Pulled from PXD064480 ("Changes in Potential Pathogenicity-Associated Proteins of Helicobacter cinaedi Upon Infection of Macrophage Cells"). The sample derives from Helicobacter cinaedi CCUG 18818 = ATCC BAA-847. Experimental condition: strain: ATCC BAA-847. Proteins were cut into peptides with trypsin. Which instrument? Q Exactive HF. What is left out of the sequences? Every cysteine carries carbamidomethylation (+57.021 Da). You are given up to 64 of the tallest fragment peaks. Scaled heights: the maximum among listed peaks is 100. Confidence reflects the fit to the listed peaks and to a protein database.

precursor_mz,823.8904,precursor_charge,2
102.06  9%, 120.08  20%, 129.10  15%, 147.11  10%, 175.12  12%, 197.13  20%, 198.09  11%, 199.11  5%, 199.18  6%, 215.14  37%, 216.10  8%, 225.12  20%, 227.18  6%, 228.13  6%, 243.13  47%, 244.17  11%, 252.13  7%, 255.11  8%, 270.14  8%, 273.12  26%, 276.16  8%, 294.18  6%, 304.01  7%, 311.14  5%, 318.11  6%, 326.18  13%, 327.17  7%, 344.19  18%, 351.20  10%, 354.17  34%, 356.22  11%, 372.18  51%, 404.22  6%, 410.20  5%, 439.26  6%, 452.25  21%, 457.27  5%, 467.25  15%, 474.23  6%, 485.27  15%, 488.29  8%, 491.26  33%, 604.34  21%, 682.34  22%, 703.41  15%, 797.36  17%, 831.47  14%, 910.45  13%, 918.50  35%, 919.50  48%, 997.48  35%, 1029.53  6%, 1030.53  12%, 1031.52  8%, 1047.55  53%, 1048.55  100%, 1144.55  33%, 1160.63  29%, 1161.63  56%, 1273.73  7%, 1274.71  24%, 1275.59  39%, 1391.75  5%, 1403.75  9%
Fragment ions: [(1275.59, "y11+"), (997.48, "y9+"), (1144.55, "y10+"), (273.12, "b4+"), (682.34, "y6+"), (452.25, "y4+"), (120.08, "immonium F"), (797.36, "y7+"), (129.10, "y1-H2O+"), (910.45, "y8+"), (198.09, "b3-H2O+"), (351.20, "y3+"), (147.11, "y1+"), (102.06, "immonium E"), (255.11, "b4-H2O+"), (216.10, "b3+"), (294.18, "y2+"), (228.13, "int AGV")]
Shortlist:
1. GSAGVMFSIDTETGFK [very high]
Mods: none | Calculated mass: 1645.7658 Da | Precursor mass error: +0.3 ppm | Matched intensity: 26% | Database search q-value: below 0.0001 | From protein: Phosphoenolpyruvate synthase (ppsA, A0AAI8QG50) | Protein positions: 197-212 | Taxon: Helicobacter cinaedi | Order taken from the database: G1-A3, T11-E12
Probable second peptide in the scan: ELELIESQVLSQTR, charge 2, m/z 822.94; its peaks: y1+ 175.12, b2+ 243.13, y2+ 276.16, b3+ 372.18, y3+ 404.22, y4+ 491.26, y5+ 604.34, y6+ 703.41, y7+ 831.47, y8+ 918.50, y9+ 1047.55, y10+ 1160.63